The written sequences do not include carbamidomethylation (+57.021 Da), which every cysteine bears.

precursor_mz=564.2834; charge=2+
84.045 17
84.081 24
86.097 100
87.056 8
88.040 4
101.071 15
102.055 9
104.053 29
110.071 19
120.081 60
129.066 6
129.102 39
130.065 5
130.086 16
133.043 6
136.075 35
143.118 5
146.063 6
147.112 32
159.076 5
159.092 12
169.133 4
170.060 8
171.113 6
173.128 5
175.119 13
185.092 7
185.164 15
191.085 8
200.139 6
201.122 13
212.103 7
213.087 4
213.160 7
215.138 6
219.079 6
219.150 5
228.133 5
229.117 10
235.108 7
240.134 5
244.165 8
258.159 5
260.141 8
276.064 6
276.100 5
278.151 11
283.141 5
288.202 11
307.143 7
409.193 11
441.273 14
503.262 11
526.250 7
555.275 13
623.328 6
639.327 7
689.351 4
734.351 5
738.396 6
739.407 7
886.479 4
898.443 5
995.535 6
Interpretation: QTFQTIMMK
Confidence: high
Also possible: none in contention
Modified residues: none
Chemical formula: C49H82N12O14S2
Theoretical neutral mass: 1126.5515 Da
Precursor mass error: +0.7 ppm
Matched intensity: 53%
Cleavages seen: 5 of 8
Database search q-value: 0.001
Neutral mass: 1126.552 Da
Stretches of unproven order: Q1-T2, F3-Q4, T5-I6
Matched peaks:
84.045	Imm-Q-NH3
84.081	Imm-K-NH3
86.097	Imm-L/I
101.071	a_1
104.053	Imm-M
120.081	Imm-F
129.102	y_1-H2O
130.086	y_1-NH3
147.112	y_1
212.103	b_2-H2O
213.087	b_2-NH3
215.138	internal TI
260.141	y_2-H2O
278.151	y_2
409.193	y_3
555.275	parent-H2O(2+)
623.328	y_5
734.351	y_6-NH3
898.443	y_7

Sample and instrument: Enzyme used for proteolysis: trypsin. Tandem mass spectra were obtained on Q Exactive HF-X by means of HCD fragmentation.